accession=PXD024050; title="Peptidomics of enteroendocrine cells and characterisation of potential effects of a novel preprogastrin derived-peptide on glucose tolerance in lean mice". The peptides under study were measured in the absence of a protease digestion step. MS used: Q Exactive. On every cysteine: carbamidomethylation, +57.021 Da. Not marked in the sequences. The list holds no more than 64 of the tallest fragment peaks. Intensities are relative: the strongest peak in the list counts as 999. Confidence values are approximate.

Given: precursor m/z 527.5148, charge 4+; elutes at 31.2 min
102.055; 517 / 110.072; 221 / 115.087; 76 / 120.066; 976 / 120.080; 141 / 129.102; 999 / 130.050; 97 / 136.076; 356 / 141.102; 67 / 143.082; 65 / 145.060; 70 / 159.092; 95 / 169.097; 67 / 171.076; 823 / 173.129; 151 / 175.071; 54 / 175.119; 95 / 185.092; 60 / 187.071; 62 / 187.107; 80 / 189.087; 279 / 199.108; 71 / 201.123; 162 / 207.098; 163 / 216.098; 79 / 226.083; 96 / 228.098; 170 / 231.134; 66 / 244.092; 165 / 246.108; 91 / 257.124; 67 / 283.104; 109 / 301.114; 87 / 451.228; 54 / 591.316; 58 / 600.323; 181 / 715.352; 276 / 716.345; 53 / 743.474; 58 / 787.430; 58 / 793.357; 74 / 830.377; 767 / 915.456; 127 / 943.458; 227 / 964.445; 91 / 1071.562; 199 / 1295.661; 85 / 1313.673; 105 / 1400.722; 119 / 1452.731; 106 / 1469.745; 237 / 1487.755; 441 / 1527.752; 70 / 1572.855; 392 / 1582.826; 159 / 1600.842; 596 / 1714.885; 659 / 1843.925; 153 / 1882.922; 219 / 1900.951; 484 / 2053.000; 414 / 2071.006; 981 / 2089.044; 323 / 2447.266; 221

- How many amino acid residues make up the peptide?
  Residues: 18.

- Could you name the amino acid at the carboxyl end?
  T = threonine.

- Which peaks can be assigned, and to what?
  y1 +T	120.066
y2 +S	207.098
b4	600.323
b5 +D	715.352
b6 +D	830.377
b7 +L	943.458
b8 +K	1071.562
b11 +KNS	1400.722
b12 +S	1487.755
b13 +I	1600.842
b14 +N	1714.885
b15 +E	1843.925
b16 +G	1900.951
y1-H2O	102.055
y2-H2O	189.087
y3-H2O	246.108
b9-H2O++	591.316
b12-H2O	1469.745
b13-H2O	1582.826
b16-H2O	1882.922
a13	1572.855
int GS	145.060
int SI-CO	173.129
int SS	175.071
int EG	187.071
int SI	201.123
int NE-CO	216.098
int NE-H2O	226.083
int NE	244.092
int NEG-H2O	283.104
int NEG	301.114
Imm-W	159.092

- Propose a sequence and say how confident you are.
  1. RKWEDDLKKNSSINEGST (0.99)

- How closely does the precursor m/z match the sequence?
  Compared with the calculated m/z (527.5158), the error amounts to -1.9 ppm.

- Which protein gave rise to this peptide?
  Protein phosphatase 1 regulatory subunit 12A (Ppp1r12a, Q9DBR7), residues 531 to 548.